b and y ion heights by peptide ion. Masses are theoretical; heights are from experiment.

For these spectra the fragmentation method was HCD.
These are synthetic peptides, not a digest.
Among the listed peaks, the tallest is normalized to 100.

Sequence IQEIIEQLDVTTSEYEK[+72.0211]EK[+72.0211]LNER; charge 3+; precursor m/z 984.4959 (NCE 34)
175.119(34) [y1]
242.150(49) [b2]
266.148(1) [y4^2]
304.162(26) [y2]
371.193(100) [b3]
418.204(72) [y3]
484.277(57) [b4]
530.785(7) [y7^2]
531.289(67) [y4]
595.307(7) [y8^2]
597.361(21) [b5]
676.838(3) [y9^2]
726.403(17) [b6]
731.405(63) [y5]
854.462(21) [b7]
860.447(71) [y6]
935.457(1) [y14^2]
967.546(10) [b8]
1060.563(68) [y7]
1082.573(17) [b9]
1181.641(6) [b10]
1189.606(55) [y8]
1352.669(59) [y9]
1355.669(3) [y21^2]
1481.712(22) [y10]
1568.744(26) [y11]
1669.792(17) [y12]
1770.839(15) [y13]
1869.908(3) [y14]
1984.935(3) [y15]

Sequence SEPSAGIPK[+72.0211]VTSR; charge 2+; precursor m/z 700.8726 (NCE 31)
175.119(7) [y1]
217.082(8) [b2]
262.151(2) [y2]
363.199(4) [y3]
380.222(8) [y6^2]
401.167(2) [b4]
436.764(1) [y7^2]
462.267(2) [y4]
472.204(1) [b5]
529.225(3) [b6]
544.309(1) [y10^2]
592.835(28) [y11^2]
642.309(4) [b7]
657.357(1) [y12^2]
662.383(2) [y5]
759.436(100) [y6]
872.520(5) [y7]
929.541(25) [y8]
1000.579(14) [y9]
1087.611(12) [y10]
1184.663(13) [y11]

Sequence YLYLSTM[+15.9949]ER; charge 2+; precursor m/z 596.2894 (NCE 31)
175.119(55) [y1]
277.155(100) [b2]
304.162(13) [y2]
376.684(1) [y6^2]
440.218(15) [b3]
458.216(3) [y7^2]
552.245(18) [y4]
639.277(71) [y5]
741.382(2) [b6]
752.361(48) [y6]
915.424(83) [y7]
1028.508(9) [y8]

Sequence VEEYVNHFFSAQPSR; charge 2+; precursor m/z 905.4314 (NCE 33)
175.119(28) [y1]
229.118(54) [b2]
358.161(63) [b3]
359.204(41) [y3]
487.262(8) [y4]
521.224(15) [b4]
538.767(13) [y9^2]
558.299(20) [y5]
595.789(9) [y10^2]
645.323(53) [y11^2]
645.331(53) [y6]
726.855(6) [y12^2]
791.376(8) [y13^2]
792.400(72) [y7]
871.394(17) [b7]
939.468(100) [y8]
1018.463(9) [b8]
1076.527(62) [y9]
1165.531(7) [b9]
1190.570(99) [y10]
1289.639(40) [y11]
1452.702(8) [y12]
1581.745(14) [y13]

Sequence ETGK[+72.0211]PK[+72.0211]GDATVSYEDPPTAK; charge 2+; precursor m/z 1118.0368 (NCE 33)
147.113(6) [y1]
416.250(8) [y4]
488.235(4) [b4]
513.303(100) [y5]
874.423(13) [y16^2]
1278.621(5) [y12]
1450.670(7) [y14]
1747.839(8) [y16]

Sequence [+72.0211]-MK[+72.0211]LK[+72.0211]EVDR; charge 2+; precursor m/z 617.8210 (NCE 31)
175.119(49) [y1]
204.069(11) [b1]
290.146(18) [y2]
359.196(1) [b4^2]
359.690(3) [y5^2]
389.214(17) [y3]
404.185(60) [b2]
416.232(7) [y6^2]
516.290(15) [y7^2]
517.269(10) [b3]
518.257(51) [y4]
530.765(1) [b7^2]
717.385(2) [b4]
718.373(81) [y5]
831.457(100) [y6]
846.428(1) [b5]
945.496(1) [b6]
1031.573(21) [y7]

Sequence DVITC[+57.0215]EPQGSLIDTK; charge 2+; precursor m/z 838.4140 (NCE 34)
147.113(40) [y1]
215.103(72) [b2]
248.160(22) [y2]
328.187(20) [b3]
363.187(23) [y3]
429.234(18) [b4]
476.271(9) [y4]
733.409(16) [y7]
958.520(100) [y9]
1087.563(15) [y10]
1247.594(23) [y11]
1348.641(27) [y12]

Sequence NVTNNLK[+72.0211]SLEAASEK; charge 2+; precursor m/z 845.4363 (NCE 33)
147.113(100) [y1]
214.119(33) [b2]
276.155(8) [y2]
315.166(12) [b3]
363.187(28) [y3]
434.225(19) [y4]
472.246(7) [b8^2]
505.262(23) [y5]
543.252(15) [b5]
634.304(18) [y6]
656.336(4) [b6]
747.388(12) [y7]
834.420(43) [y8]
1034.536(37) [y9]
1147.620(9) [y10]
1261.663(5) [y11]